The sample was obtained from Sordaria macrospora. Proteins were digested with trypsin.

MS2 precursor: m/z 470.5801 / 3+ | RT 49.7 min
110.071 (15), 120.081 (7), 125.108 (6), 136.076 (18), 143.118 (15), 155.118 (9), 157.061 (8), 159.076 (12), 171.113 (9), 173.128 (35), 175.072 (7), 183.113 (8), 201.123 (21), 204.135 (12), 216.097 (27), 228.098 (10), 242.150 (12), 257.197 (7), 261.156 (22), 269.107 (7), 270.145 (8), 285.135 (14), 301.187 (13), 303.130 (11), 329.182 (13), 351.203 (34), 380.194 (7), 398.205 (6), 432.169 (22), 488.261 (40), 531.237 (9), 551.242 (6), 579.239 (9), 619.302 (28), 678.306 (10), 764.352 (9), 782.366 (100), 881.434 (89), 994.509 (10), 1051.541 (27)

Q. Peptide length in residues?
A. Its length is 13 residues.

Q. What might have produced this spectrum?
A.
1. LSSAGLVYMHFGK (prob. 0.99)

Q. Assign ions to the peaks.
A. 204.135 [y2]; 351.203 [y3]; 488.261 [y4]; 619.302 [y5]; 782.366 [y6]; 881.434 [y7]; 994.509 [y8]; 1051.541 [y9]; 201.123 [b2]; 183.113 [b2-H2O]; 270.145 [b3-H2O]; 398.205 [b5-H2O]; 173.128 [a2]; 143.118 [internal GL-CO]; 157.061 [internal SS-H2O]; 159.076 [internal SA]; 171.113 [internal GL]; 175.072 [internal SS]; 216.097 [internal SAG]; 242.150 [internal AGL]; 269.107 [internal MH]; 285.135 [internal HF]; 303.130 [internal SSAG]; 329.182 [internal SAGL]; 432.169 [internal YMH]; 531.237 [internal VYMH]; 579.239 [internal YMHF]; 110.071 [immonium H]; 120.081 [immonium F]; 136.076 [immonium Y]